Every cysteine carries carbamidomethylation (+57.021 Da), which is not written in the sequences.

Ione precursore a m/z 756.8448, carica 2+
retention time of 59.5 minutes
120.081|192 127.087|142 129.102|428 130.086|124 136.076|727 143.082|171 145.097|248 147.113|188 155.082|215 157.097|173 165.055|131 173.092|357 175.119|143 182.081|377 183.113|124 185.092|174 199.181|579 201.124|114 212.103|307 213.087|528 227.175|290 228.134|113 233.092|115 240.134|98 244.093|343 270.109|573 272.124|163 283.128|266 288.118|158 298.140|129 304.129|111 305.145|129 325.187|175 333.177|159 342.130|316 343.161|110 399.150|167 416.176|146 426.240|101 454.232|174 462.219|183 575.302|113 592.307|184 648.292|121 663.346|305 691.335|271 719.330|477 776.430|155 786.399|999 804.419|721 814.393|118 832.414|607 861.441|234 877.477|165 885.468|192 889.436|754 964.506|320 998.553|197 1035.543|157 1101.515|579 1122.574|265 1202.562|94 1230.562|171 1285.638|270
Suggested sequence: RPCFSALGPDETY, 0.99
PTMs: only the fixed ones
Elemental formula: C66H97N17O22S
Mass error: +2.4 ppm
Observed mass: 1511.675 Da
Ions assigned:
120.081|192[F immonium] 127.087|142[n/a] 129.102|428[n/a] 130.086|124[n/a] 136.076|727[Y immonium] 143.082|171[n/a] 145.097|248[n/a] 147.113|188[n/a] 155.082|215[n/a] 157.097|173[n/a] 165.055|131[n/a] 173.092|357[n/a] 175.119|143[n/a] 182.081|377[y1] 183.113|124[n/a] 185.092|174[n/a] 199.181|579[n/a] 201.124|114[n/a] 212.103|307[n/a] 213.087|528[n/a] 227.175|290[n/a] 228.134|113[n/a] 233.092|115[n/a] 240.134|98[n/a] 244.093|343[n/a] 270.109|573[int(GPD)] 272.124|163[n/a] 283.128|266[y2] 288.118|158[n/a] 298.140|129[n/a] 304.129|111[n/a] 305.145|129[n/a] 325.187|175[n/a] 333.177|159[n/a] 342.130|316[int(PDE)] 343.161|110[n/a] 399.150|167[int(GPDE)] 416.176|146[n/a] 426.240|101[n/a] 454.232|174[n/a] 462.219|183[n/a] 575.302|113[n/a] 592.307|184[n/a] 648.292|121[b5] 663.346|305[n/a] 691.335|271[a6] 719.330|477[b6] 776.430|155[n/a] 786.399|999[n/a] 804.419|721[a7] 814.393|118[n/a] 832.414|607[b7] 861.441|234[a8] 877.477|165[n/a] 885.468|192[n/a] 889.436|754[b8] 964.506|320[n/a] 998.553|197[n/a] 1035.543|157[n/a] 1101.515|579[b10] 1122.574|265[n/a] 1202.562|94[a11] 1230.562|171[b11] 1285.638|270[n/a]

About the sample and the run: Protease: trypsin. Acquisition instrument: Q Exactive.